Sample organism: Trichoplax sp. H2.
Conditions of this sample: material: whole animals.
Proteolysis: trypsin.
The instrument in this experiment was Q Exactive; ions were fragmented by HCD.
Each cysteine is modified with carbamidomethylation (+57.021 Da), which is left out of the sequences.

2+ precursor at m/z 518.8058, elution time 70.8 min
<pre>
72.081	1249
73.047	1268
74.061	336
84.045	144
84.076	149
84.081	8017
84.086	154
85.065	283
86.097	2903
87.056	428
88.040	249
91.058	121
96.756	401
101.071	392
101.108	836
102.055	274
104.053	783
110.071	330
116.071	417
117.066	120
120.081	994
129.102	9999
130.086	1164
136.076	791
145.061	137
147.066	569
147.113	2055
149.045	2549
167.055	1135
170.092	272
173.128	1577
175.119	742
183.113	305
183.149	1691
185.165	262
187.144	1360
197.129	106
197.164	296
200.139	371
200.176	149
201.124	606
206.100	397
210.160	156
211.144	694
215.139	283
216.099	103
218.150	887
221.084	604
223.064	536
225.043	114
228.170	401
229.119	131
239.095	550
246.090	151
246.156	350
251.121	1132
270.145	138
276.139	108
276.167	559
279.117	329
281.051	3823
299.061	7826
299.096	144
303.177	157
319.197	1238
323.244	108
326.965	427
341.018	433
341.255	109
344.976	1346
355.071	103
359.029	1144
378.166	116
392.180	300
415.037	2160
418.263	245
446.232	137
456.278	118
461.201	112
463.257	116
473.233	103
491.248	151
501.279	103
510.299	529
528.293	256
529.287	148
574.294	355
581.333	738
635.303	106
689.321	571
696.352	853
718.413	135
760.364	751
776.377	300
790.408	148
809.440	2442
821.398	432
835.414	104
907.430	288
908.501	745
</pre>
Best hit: KVIDYVTAK, high, 99%
Backbone bonds with an ion: 8 of 8
Precursor neutral mass: 1035.597 Da
Residues whose order the peaks leave open: none
Annotated peaks:
72.081,imm. V
74.061,imm. T
84.081,imm. K-NH3
86.097,imm. L/I
88.040,imm. D
101.108,a(1)
129.102,y(1)-H2O
130.086,y(1)-NH3
136.076,imm. Y
147.113,y(1)
200.139,y(2)-H2O
200.176,a(2)
201.124,y(2)-NH3
210.160,b(2)-H2O
211.144,b(2)-NH3
218.150,y(2)
228.170,b(2)
319.197,y(3)
323.244,b(3)-H2O
341.255,b(3)
378.166,int. DYV
392.180,int. IDY
418.263,y(4)
456.278,b(4)
491.248,int. VIDY
510.299,prec-NH3++
581.333,y(5)
696.352,y(6)
718.413,b(6)
809.440,y(7)
908.501,y(8)
Apparently also in the isolation window: MFADQAEAR (2+, m/z 519.74): y(1) 175.119, y(2) 246.156, b(2) 279.117, y(4) 446.232, y(5) 574.294, y(6) 689.321, y(8) 907.430